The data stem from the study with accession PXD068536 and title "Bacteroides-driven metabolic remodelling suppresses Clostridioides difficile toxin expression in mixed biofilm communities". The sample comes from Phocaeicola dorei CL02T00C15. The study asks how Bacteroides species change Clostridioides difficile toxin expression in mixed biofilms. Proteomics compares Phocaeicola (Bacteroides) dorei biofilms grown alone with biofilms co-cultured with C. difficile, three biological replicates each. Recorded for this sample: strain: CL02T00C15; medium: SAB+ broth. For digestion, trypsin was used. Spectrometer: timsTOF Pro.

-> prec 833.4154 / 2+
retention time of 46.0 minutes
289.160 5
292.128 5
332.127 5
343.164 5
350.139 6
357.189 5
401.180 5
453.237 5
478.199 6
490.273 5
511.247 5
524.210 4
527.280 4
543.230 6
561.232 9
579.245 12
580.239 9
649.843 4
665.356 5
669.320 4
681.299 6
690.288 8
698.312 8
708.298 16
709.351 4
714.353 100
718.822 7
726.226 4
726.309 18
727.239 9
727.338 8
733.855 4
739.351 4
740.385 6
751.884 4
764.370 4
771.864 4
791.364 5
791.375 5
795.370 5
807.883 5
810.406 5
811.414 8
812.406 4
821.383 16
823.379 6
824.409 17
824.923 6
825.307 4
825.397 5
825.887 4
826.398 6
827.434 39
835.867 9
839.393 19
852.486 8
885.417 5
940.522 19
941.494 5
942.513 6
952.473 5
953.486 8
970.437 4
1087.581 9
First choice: EGYQTFIIPDNVGGR, probability 99%
Modifications: none | Molecular formula: C74H112N20O24 | Matched intensity: 58% | Bond coverage: 8 of 14 | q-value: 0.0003 | From protein: Glucose-6-phosphate isomerase (pgi, A0AA37KKW3) | Organism: Phocaeicola dorei | Measured neutral mass: 1664.816 Da | Order taken from the database: E1-G2, P9-V12, G13-R15
Peak identities: 289.16 [y3], 714.35 [y7], 827.43 [y8], 940.52 [y9], 1087.58 [y10], 740.39 [y13(2+)], 350.14 [b3], 478.20 [b4], 579.25 [b5], 726.31 [b6], 839.39 [b7], 952.47 [b8], 810.41 [y8-NH3], 649.84 [y12-H2O(2+)], 332.13 [b3-H2O], 561.23 [b5-H2O], 708.30 [b6-H2O], 821.38 [b7-H2O], 698.31 [a6], 824.41 [p-H2O(2+)], 292.13 [YQ internal]